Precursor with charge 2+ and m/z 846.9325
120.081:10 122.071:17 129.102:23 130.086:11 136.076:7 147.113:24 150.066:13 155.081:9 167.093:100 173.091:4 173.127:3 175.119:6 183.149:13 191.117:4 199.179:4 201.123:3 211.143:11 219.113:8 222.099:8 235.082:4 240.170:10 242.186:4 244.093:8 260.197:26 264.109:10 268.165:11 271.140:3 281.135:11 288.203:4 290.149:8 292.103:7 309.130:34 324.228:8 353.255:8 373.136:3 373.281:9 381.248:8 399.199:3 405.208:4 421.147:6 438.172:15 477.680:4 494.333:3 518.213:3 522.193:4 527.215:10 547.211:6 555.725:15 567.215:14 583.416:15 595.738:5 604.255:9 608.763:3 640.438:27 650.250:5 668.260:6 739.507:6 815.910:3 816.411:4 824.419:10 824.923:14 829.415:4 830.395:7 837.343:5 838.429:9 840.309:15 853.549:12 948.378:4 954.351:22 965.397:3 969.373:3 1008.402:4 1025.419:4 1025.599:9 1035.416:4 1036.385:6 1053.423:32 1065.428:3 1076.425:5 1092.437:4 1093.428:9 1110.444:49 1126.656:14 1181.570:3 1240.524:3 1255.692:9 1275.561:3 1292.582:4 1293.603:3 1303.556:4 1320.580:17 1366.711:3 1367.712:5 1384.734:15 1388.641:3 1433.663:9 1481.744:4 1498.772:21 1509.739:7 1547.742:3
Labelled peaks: 129.102 y1-H2O, 130.086 y1-NH3, 147.113 y1, 155.081 int(GP), 167.093 a1, 183.149 int(PL-CO), 211.143 int(PL), 242.186 y2-H2O, 244.093 int(NE), 260.197 y2, 268.165 int(GPL), 271.140 int(NVG), 281.135 a2, 292.103 b2-NH3, 309.130 b2, 324.228 int(PLI), 373.136 int(NEE), 373.281 y3, 381.248 int(GPLI), 421.147 b3-NH3, 438.172 b3, 477.680 b8++, 518.213 b9-H2O++, 527.215 b9++, 547.211 b10-NH3++, 555.725 b10++, 567.215 b4, 583.416 y5, 595.738 b11-NH3++, 604.255 b11++, 640.438 y6, 650.250 b5-H2O, 668.260 b5, 739.507 y7, 840.309 b7, 853.549 y8, 954.351 b8, 1025.599 y10, 1035.416 b9-H2O, 1053.423 b9, 1092.437 b10-H2O, 1110.444 b10, 1126.656 y11, 1255.692 y12, 1292.582 a12, 1303.556 b12-NH3, 1320.580 b12, 1366.711 y13-H2O, 1367.712 y13-NH3, 1384.734 y13, 1433.663 b13, 1481.744 y14-NH3, 1498.772 y14
Candidates, best first:
#1 H[+57.0215]NEETGDNVGPLIIK [80%]
#2 [+57.0215]-HNEETGDNVGPLIIK [5%]
Same sequence; the site is what is uncertain.
Protein match: CDGSH iron-sulfur domain-containing protein 1 (Cisd1, Q91WS0)
Residues: 90-104
Organism: Mus musculus
Precursor neutral mass: 1691.850 Da

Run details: The material is from Mus musculus. Conditions of this sample: genotype: wild type. Digestion was done with trypsin. Precursors were fragmented using HCD; instrument: Q Exactive Plus.